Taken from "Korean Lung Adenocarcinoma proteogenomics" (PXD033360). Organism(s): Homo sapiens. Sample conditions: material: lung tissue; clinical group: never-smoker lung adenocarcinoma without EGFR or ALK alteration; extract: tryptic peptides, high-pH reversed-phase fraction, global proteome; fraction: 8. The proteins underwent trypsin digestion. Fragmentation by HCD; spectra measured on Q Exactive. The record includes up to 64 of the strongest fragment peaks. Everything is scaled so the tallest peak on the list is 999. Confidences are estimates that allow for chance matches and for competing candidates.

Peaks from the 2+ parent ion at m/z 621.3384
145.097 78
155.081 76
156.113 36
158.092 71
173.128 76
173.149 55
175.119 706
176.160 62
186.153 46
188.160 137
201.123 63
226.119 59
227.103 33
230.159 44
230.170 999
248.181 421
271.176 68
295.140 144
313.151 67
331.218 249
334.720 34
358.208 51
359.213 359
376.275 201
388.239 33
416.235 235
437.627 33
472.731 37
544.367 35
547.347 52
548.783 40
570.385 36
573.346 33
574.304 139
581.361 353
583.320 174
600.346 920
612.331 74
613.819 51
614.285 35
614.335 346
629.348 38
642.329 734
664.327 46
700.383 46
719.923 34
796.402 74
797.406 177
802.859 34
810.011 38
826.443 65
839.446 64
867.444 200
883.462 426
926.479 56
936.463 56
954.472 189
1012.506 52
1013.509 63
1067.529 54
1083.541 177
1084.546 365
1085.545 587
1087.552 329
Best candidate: (tmt)-EGPEPGASLR (almost certain, 99%)
PTMs: a TMT 6/10/11-plex tag on the N-terminus
Molecular formula: C50[13C]4H89N14[15N]O18
Precursor error: +0.6 ppm
Bond coverage: 7 of 9
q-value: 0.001
Stretches of unproven order: P3-E4, P5-G6
Matched peaks:
175.119: y1
600.346: y6
826.443: y8
883.462: y9
359.213: b1
416.235: b2
642.329: b4
796.402: b6
867.444: b7
954.472: b8
158.092: y1-NH3
271.176: y2-NH3
358.208: y3-NH3
583.320: y6-NH3
936.463: b8-H2O
331.218: a1
388.239: a2
614.335: a4
839.446: a7
926.479: a8
612.331: precursor-H2O++
155.081: internal-GP
173.128: internal-SL-CO
201.123: internal-SL
226.119: internal-PGA
227.103: internal-PE
313.151: internal-PGAS
230.170: whole tag